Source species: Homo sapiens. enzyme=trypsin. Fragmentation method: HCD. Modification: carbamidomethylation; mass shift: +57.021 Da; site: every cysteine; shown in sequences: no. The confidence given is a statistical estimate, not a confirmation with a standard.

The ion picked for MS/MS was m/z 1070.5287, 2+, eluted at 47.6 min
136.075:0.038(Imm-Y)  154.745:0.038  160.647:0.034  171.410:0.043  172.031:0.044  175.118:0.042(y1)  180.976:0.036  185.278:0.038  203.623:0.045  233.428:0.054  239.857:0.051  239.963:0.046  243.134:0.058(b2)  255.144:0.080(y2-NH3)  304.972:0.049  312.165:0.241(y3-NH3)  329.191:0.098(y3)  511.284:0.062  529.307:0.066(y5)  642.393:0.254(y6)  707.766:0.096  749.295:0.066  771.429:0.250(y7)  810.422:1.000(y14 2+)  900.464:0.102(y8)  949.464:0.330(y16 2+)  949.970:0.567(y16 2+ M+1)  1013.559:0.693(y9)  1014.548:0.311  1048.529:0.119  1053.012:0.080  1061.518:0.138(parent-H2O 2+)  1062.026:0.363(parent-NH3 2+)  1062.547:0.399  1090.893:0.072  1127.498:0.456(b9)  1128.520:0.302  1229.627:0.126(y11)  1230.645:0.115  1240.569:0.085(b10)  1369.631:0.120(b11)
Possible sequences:
* LEYDAYRTDLEELSLGPR | confident
PTMs: none; Monoisotopic mass: 2139.0484 Da; Precursor error: -2.6 ppm; Matched intensity: 71%; Bonds covered: 10 of 17; Taxon: Homo sapiens; Neutral mass: 2139.043 Da; Order taken from the database: L1-E2, Y3-D4, A5-R7, T8-D9, S14-L15, G16-P17